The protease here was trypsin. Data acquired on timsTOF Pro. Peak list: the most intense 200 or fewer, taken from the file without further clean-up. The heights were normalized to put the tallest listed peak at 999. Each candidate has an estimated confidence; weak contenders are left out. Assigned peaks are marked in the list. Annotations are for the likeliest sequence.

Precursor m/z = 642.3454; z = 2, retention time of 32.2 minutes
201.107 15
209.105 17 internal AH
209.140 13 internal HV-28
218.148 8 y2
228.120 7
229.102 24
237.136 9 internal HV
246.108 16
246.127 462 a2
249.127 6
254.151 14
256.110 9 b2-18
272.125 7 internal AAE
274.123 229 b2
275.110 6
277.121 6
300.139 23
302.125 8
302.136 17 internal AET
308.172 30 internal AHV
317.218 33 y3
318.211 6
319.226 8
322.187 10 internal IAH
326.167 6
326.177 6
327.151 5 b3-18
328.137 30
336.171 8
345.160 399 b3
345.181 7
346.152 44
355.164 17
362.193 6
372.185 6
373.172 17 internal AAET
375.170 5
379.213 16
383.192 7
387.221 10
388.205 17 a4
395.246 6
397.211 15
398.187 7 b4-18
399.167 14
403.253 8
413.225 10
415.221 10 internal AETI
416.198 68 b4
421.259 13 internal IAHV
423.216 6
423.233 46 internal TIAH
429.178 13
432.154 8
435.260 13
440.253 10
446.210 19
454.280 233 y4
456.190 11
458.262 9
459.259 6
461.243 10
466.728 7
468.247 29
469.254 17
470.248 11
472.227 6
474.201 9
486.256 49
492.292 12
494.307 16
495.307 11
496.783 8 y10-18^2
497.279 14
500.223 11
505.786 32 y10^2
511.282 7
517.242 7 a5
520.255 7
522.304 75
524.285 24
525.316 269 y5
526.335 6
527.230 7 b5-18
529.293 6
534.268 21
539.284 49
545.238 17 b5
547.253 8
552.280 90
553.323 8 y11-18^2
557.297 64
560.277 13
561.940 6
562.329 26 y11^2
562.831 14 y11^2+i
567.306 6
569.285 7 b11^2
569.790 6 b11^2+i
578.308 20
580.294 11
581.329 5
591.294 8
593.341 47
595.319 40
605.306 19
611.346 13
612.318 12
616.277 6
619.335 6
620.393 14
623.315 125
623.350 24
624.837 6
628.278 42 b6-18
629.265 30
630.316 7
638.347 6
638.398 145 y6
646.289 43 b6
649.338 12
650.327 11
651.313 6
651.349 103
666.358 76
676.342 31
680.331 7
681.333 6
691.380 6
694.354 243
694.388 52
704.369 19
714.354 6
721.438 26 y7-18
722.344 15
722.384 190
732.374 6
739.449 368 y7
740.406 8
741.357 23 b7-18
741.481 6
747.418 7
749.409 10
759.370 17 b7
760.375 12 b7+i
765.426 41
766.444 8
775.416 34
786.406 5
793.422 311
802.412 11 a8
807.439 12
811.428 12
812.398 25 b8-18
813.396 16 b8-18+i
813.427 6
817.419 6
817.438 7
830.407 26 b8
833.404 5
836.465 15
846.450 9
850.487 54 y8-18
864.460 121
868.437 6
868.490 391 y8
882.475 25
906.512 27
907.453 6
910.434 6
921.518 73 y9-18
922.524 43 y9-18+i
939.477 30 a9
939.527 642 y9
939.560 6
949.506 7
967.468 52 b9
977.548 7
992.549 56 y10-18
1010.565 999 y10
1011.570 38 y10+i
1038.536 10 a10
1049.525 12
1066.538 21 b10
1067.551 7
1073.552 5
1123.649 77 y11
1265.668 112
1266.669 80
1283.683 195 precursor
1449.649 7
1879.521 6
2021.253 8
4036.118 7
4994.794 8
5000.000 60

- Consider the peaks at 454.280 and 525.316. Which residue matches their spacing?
  Between the peaks lies a gap of 71.036, matching alanine (A), for which the residue mass is 71.037.

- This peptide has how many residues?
  Residues: 12.

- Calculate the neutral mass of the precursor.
  First m/z − 1.00728, then × 2: 1282.676 Da.

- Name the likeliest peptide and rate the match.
  1. C[Carbamidomethyl]LAAETIAHVAK, probability 99%